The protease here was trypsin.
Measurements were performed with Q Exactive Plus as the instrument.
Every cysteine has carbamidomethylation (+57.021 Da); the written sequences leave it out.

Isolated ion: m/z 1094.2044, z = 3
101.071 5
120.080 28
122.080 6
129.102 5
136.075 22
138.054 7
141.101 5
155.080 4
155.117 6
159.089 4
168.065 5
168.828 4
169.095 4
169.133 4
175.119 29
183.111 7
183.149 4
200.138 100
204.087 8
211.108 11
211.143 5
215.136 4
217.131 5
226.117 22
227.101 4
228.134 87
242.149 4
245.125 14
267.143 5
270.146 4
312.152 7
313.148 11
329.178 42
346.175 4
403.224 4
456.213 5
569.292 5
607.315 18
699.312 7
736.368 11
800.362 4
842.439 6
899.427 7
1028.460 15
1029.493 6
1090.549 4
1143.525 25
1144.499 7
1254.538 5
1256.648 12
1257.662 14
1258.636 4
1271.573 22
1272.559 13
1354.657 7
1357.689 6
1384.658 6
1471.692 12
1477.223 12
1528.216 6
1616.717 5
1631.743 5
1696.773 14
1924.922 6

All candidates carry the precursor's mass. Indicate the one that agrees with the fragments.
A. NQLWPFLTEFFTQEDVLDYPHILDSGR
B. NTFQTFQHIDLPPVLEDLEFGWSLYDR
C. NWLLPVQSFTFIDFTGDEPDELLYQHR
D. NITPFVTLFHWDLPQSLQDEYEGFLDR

D - NITPFVTLFHWDLPQSLQDEYEGFLDR.

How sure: firm
Peak identities: 200.138 a2, 228.134 b2, 329.178 b3, 175.119 y1, 120.080 immonium F, 1271.573 y10, 226.117 internal-PQ, 136.075 immonium Y, 607.315 y5, 1028.460 y8, 1696.773 y14, 1471.692 y12, 736.368 y6, 313.148 internal-PQS, 211.108 b2-NH3, 899.427 y7, 1354.657 y22(2+), 312.152 b3-NH3, 1384.658 y11, 1924.922 y16, 267.143 y4-NH3(2+), 101.071 immonium Q, 1254.538 y10-NH3, 211.143 internal-LP, 403.224 y3, 242.149 internal-LQ, 183.149 internal-LP-CO, 159.089 immonium W, 346.175 internal-TPF, 800.362 y13(2+)